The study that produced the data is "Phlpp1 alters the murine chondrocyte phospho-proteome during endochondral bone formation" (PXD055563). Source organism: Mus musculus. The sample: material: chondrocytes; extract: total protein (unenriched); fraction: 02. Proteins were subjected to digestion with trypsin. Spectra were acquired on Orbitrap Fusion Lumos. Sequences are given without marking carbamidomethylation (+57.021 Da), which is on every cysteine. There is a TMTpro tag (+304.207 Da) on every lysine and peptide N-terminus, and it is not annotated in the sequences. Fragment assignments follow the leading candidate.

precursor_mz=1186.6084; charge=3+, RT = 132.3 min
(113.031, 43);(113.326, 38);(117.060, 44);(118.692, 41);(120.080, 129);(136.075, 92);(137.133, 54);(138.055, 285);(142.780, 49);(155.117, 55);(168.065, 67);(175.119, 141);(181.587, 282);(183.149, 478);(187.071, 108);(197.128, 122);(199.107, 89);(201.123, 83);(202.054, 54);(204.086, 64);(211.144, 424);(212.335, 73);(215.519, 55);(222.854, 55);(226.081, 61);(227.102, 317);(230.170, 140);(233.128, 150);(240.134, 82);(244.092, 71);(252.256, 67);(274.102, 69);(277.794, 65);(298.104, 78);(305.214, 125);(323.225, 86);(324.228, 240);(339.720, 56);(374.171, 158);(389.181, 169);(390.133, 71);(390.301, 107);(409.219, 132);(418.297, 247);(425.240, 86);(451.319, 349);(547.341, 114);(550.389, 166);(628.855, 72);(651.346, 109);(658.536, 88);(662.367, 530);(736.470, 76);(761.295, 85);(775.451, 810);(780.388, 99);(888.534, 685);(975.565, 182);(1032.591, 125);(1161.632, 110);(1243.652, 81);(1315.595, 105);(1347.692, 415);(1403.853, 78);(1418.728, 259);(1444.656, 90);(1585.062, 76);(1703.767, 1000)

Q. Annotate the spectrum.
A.
175.119: y1 +R
409.219: y3 +SF
651.346: y5 +IE
780.388: y6 +E
1315.595: y10
1703.767: y13 +PYQ
418.297: b1 +I
547.341: b2 +E
662.367: b3 +D
775.451: b4 +L
888.534: b5 +L
975.565: b6 +S
1032.591: b7 +G
1161.632: b8 +E
1347.692: b10 +GE
1418.728: b11 +A
390.301: a1
183.149: int(PI-CO)
187.071: int(GE)
201.123: int(LS)
211.144: int(PI)
226.081: int(GEG-H2O)
244.092: int(GEG)
274.102: int(SGE)
324.228: int(PIL)
389.181: int(PYQ)
390.133: int(MEE)
120.080: Imm-F
136.075: Imm-Y
305.214: cleaved tag

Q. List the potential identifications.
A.
1. IEDLLSGEGEAPILLPYQFQMEEIESFR | 99%

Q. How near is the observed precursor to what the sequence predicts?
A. theoretical_mz=1186.6063; error=+1.7 ppm.